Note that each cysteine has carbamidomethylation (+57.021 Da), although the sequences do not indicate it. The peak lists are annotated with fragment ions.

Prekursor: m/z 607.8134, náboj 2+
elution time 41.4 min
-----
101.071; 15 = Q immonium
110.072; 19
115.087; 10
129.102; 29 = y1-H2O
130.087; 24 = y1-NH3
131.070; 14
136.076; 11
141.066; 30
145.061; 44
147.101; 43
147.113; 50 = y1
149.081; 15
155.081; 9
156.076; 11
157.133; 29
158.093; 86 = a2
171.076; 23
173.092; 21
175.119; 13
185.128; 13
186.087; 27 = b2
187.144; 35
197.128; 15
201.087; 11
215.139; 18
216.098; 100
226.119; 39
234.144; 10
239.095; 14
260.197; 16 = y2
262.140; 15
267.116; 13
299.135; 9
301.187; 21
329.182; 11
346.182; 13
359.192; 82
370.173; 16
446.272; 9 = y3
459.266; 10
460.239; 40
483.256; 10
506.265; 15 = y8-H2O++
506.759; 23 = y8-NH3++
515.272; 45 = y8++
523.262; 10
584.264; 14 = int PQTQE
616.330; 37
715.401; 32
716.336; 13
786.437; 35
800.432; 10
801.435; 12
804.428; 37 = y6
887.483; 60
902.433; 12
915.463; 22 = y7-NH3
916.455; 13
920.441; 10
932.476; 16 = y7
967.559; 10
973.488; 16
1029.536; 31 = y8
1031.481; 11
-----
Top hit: NAPQTQEWLK - 99%
Modifications: none
Mass error: +2.6 ppm
Intensity explained: 30%
Bond coverage: 6 of 9
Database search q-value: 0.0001
Protein match: SAM domain-containing protein (CHLRE_16g687966v5, A0A2K3CW66)
Protein positions: 1272-1281
Neutral mass: 1213.612 Da
Stretches of unproven order: N1-A2, T5-E7

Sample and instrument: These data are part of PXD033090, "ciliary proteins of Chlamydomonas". The material is from Chlamydomonas reinhardtii. Sample conditions: strain: 21gr (CC-1690, mt+); genotype: wild type; material: cilia. The enzyme used for digestion was trypsin. The peptide ions were fragmented by HCD; the mass spectrometer was Q Exactive HF.